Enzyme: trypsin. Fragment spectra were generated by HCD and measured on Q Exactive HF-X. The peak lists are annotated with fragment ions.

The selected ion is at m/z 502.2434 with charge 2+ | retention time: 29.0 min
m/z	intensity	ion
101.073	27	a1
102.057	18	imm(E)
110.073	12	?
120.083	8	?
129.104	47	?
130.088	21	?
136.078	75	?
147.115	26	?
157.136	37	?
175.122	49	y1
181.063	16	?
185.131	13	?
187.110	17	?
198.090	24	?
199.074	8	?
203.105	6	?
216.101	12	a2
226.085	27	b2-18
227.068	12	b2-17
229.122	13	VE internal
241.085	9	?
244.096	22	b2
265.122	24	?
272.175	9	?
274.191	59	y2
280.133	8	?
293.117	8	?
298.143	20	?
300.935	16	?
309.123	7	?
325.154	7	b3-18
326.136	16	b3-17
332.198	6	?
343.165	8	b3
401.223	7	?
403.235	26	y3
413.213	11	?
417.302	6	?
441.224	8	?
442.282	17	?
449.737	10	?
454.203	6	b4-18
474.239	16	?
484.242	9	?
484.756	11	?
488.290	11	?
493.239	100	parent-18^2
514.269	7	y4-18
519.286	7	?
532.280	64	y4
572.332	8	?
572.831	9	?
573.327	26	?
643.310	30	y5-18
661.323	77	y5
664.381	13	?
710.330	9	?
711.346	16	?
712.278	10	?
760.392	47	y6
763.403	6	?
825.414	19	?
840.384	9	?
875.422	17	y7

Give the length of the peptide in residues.
8 residues in total.

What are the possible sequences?
QDVEEEVR (confidence 99%)

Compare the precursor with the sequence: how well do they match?
Since the calculated m/z is 502.2382, the error works out to +10.4 ppm.

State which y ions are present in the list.
y1, y2, y3, y4, y5, y6 and y7.